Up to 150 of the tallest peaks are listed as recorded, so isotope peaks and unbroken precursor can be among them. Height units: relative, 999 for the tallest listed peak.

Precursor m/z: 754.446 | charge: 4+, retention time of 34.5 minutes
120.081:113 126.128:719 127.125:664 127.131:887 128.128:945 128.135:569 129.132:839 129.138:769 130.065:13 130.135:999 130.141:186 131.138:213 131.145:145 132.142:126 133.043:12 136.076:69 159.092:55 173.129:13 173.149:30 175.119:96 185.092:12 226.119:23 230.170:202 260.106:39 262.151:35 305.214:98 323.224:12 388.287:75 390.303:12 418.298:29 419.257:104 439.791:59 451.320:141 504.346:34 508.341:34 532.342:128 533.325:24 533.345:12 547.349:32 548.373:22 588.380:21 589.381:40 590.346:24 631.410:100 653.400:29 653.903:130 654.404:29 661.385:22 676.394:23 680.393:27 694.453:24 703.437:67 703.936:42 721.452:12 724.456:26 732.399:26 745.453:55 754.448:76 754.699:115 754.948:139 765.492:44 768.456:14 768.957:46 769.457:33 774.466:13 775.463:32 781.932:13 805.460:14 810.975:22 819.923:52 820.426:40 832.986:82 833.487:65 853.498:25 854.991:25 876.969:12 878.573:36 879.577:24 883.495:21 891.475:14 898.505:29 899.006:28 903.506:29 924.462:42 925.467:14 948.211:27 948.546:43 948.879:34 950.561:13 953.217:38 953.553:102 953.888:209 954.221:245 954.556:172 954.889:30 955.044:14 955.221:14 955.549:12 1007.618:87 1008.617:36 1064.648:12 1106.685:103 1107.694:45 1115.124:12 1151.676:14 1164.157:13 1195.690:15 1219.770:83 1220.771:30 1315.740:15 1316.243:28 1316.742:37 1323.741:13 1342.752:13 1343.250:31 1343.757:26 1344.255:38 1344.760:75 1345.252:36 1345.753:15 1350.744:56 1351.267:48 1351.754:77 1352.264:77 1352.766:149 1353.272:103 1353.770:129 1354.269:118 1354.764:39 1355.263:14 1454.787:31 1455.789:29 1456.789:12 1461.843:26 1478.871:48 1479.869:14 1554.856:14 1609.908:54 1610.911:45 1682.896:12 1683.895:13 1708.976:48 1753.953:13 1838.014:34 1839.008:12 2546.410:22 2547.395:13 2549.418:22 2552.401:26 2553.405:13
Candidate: (+304.21)-NLVNK(+304.21)EVMQMLVELAK(+304.21)SR (near certain)
PTMs: a TMTpro tag on the N-terminus, a TMTpro tag on K5 and a TMTpro tag on K16
Molecular formula: C114[13C]21H235N29[15N]6O36S2
Theoretical neutral mass: 3013.7602 Da
Explained intensity: 72%
Bond coverage: 17 of 17
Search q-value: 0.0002
Fragment ions: 126.128 tag reporter | 127.125 tag reporter | 127.131 tag reporter | 128.128 tag reporter | 128.135 tag reporter | 129.132 tag reporter | 129.138 tag reporter | 130.135 tag reporter | 130.141 tag reporter | 131.138 tag reporter | 131.145 tag reporter | 132.142 tag reporter | 175.119 y1 | 262.151 y2 | 305.214 tag ion | 419.257 b1 | 439.791 y5(2+) | 504.346 a2 | 532.342 b2 | 533.345 b2 M+1 | 589.381 b5(2+) | 631.410 b3 | 653.903 b6(2+) | 654.404 b6(2+) M+1 | 676.394 internal-NK(+304.21)E | 694.453 y3 | 703.437 b7(2+) | 703.936 b7(2+) M+1 | 745.453 b4 | 754.448 precursor(4+) | 754.699 precursor(4+) M+1 | 754.948 precursor(4+) M+2 | 765.492 y4 | 768.957 b8(2+) | 769.457 b8(2+) M+1 | 775.463 internal-VNK(+304.21)E | 805.460 y11(2+) | 832.986 b9(2+) | 833.487 b9(2+) M+1 | 854.991 y12(2+) | 878.573 y5 | 879.577 y5 M+1 | 898.505 b10(2+) | 899.006 b10(2+) M+1 | 955.044 b11(2+) | 955.549 b11(2+) M+1 | 1007.618 y6 | 1008.617 y6 M+1 | 1106.685 y7 | 1107.694 y7 M+1 | 1219.770 y8 | 1220.771 y8 M+1 | 1461.843 y10-NH3 | 1478.871 y10 | 1479.869 y10 M+1 | 1609.908 y11 | 1610.911 y11 M+1 | 1708.976 y12 | 1838.014 y13 | 1839.008 y13 M+1

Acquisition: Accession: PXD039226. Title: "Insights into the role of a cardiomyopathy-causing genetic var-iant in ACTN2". Sample source (organism): Mus musculus. The study asks how the cardiomyopathy-causing Actn2 p.Met228Thr missense variant affects the developing heart, using homozygous mouse embryos, which die before birth. Ventricles from wild-type and homozygous E15.5 embryos (6 per group) were compared by TMT-labelled quantitative proteomics, multiplexed in a single run. Sample details: strain: C57BL/6J; material: embryonic heart ventricle; time: embryonic day 15.5; multiplexed genotypes: wild type and homozygous Actn2 p.Met228Thr (6 each). Digestion: trypsin. The peptides were measured on Q Exactive HF.